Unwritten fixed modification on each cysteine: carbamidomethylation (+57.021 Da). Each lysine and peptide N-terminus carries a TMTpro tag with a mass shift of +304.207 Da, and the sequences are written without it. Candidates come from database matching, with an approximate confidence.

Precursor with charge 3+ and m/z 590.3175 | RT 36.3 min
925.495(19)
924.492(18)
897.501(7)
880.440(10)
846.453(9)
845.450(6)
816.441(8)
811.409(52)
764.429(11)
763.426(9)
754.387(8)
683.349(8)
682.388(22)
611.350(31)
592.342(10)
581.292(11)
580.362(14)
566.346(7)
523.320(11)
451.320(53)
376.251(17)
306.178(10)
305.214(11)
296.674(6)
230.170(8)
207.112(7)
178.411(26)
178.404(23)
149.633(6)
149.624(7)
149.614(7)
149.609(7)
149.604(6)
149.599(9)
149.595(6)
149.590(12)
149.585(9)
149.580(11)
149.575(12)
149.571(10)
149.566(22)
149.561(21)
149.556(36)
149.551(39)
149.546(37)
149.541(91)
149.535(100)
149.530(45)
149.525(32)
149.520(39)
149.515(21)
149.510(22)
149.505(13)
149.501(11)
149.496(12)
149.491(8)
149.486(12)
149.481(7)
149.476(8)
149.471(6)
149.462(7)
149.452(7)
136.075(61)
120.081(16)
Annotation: 120.081 is imm F; 136.075 is imm Y; 305.214 is whole tag; 306.178 is y_2++; 376.251 is b_1; 451.320 is y_1; 523.320 is b_2; 611.350 is y_2; 682.388 is y_3; 683.349 is b_3; 754.387 is b_4; 811.409 is b_5; 845.450 is y_4; 924.492 is b_6; 925.495 is b_6 13C
Best candidate: AFCAGLYACK
Probability: 99%
Could also be: none found
PTMs: only the fixed ones | Molecular formula: C67[13C]14H127N15[15N]4O20S2 | Precursor mass error: +0.5 ppm | Share of listed intensity explained: 28% | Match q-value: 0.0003 | Measured neutral mass: 1767.931 Da | Order taken from the database: none

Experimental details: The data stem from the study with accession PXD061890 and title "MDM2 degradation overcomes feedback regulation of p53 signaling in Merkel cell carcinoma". The material is from Homo sapiens. Proteins were cut into peptides with trypsin. Fragmentation: HCD; instrument: Orbitrap Fusion Lumos.